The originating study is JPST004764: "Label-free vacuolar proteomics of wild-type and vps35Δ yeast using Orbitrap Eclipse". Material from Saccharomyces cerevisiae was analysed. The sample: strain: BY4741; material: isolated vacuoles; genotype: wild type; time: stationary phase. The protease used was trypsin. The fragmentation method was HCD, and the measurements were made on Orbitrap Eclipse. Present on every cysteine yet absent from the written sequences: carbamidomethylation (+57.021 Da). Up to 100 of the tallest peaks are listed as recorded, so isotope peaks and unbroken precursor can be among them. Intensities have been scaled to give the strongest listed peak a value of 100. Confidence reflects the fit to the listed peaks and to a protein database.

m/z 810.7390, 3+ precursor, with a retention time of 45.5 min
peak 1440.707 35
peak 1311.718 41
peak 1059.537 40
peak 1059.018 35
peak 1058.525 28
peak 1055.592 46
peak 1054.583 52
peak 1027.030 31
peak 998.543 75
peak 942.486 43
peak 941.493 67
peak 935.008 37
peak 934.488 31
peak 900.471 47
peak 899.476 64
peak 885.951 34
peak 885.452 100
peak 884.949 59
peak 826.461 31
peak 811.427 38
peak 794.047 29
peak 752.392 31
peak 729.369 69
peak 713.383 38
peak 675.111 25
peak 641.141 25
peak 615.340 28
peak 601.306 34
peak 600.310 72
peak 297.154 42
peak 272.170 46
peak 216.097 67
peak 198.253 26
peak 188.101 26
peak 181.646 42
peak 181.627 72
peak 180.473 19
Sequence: NTVTM[Oxidation]VSQLNNDVVFHETIPR
How sure: near certain
Modifications: oxidation on M5; Chemical formula: C104H168N30O35S; Calculated monoisotopic mass: 2429.2009 Da; Explained intensity: 43%; From protein: Vacuolar membrane protein PEP3 (PEP3, P27801); Position in protein: 276-296; Organism: Saccharomyces cerevisiae; Residues the ladder does not order: N1-T2, T4-M5, S7-L9, N10-V13, E17-I19, P20-R21
Fragment assignments: 188.101 a2, 216.097 b2, 272.170 y2, 297.154 b3-18, 615.340 y5, 752.392 y6, 884.949 y15^2, 885.452 y15^2 13C, 885.951 y15^2 13C2, 899.476 y7, 934.488 y16^2, 998.543 y8, 1058.525 y18^2, 1059.018 y18^2 13C, 1440.707 y12